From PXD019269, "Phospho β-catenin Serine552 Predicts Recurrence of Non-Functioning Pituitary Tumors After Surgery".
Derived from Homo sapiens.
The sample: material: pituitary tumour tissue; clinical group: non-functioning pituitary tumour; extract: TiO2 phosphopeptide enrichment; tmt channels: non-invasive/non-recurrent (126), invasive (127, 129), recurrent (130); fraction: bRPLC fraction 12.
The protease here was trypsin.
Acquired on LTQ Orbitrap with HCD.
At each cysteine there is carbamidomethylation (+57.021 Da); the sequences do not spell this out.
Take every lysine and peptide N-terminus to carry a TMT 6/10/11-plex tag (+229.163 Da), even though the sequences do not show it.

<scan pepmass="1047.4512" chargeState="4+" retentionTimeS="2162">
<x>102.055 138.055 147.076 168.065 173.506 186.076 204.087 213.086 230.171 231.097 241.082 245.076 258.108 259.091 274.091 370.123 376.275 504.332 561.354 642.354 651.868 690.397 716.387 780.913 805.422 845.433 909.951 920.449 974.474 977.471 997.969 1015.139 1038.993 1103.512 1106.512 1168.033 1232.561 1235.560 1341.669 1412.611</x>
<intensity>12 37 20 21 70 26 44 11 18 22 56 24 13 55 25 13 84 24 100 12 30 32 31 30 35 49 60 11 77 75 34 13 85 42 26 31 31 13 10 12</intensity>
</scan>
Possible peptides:
- NLKTEEEEEEEEEEEEDDEEEEGDDEGQK, 0.99
Molecular formula: C160[13C]12H263N36[15N]3O81; Monoisotopic mass: 4185.7973 Da; Precursor mass error: -5.2 ppm; Explained intensity: 75%; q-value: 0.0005; From protein: Apoptotic chromatin condensation inducer in the nucleus (ACIN1, Q9UKV3); Position in protein: 266-294; Precursor neutral mass: 4185.776 Da; Order not fixed by the main ion series: N1-E7, D17-E20
Ions assigned:
561.354,y3
1038.993,b13++
376.275,y1
974.474,b12++
977.471,y7
909.951,b11++
241.082,int(EE-H2O)
259.091,int(EE)
845.433,b10++
1103.512,b14++
805.422,y5
690.397,y4
1232.561,b16++
1168.033,b15++
716.387,b8++
651.868,b7++
780.913,b9++
1106.512,y8
245.076,int(ED)
504.332,y2
231.097,int(TE)
230.171,tag ion
1235.560,y9
102.055,immonium E
920.449,y6
213.086,int(TE-H2O)